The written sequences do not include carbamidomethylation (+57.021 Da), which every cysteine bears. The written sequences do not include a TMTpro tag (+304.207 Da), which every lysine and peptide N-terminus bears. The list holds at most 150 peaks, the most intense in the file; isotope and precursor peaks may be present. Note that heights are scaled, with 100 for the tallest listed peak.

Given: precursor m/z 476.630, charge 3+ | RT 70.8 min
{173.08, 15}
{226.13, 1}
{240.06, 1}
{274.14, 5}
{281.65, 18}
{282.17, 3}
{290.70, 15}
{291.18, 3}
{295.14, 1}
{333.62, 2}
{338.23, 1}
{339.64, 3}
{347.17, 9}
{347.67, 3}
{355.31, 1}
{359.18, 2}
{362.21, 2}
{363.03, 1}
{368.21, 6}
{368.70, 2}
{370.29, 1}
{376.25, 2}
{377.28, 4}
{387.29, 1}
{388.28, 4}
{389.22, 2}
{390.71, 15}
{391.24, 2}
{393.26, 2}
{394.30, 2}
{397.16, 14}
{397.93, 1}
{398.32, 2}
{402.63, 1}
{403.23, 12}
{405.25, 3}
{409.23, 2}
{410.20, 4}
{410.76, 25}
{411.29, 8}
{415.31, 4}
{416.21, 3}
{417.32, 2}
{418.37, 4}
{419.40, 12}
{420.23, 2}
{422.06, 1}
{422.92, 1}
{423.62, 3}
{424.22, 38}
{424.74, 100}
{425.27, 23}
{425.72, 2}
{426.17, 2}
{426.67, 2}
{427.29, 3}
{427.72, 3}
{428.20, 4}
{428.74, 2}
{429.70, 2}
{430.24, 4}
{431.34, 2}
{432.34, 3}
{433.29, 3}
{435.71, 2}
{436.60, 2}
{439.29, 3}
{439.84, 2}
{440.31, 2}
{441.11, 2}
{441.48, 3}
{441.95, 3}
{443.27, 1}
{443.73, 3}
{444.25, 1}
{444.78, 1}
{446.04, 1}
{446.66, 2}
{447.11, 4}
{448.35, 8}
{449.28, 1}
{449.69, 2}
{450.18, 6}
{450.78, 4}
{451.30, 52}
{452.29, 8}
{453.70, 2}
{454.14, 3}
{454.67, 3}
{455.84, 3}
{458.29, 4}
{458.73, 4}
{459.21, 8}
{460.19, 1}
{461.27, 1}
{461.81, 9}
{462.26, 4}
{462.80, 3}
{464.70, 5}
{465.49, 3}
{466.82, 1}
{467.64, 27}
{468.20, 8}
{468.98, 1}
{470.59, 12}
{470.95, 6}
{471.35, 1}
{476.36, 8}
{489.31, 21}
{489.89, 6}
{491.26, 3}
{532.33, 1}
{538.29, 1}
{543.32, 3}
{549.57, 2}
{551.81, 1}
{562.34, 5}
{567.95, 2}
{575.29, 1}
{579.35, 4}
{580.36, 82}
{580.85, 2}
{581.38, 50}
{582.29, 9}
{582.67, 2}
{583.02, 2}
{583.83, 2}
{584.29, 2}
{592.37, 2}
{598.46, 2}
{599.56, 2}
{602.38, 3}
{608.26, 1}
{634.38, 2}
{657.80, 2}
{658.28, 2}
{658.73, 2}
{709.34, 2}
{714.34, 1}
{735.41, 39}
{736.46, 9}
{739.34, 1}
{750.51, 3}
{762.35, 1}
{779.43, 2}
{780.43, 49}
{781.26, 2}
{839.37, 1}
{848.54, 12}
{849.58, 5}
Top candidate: LYPGIEK
Conf.: 99%
Other candidates: none close
PTMs: only the fixed ones
Chemical formula: C55[13C]14H112N10[15N]4O17
Calculated monoisotopic mass: 1426.8681 Da
Intensity explained: 31%
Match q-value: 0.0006
Precursor neutral mass: 1426.868 Da
Peptide ends: one end was not made by the enzyme
Peak assignments: y1 +K 451.30 | y2 +E 580.36 | y2^2+ 290.70 | y3^2+ +I 347.17 | y4 +G 750.51 | y5^2+ +P 424.22 | b1 +L 418.37 | b4 +YPG 735.41 | b5 +I 848.54 | b6^2+ +E 489.31 | y2-18 562.34 | precursor-18^3+ 470.59 | y1 iso1 452.29 | b4 iso1 736.46 | b5 iso1 849.58

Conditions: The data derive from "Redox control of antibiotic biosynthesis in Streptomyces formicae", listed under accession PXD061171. Biological source: Streptomyces formicae. Proteolysis was carried out with trypsin. Which instrument and fragmentation? Orbitrap Eclipse and CID. MS2 resolution: low (0.5 m/z tolerance).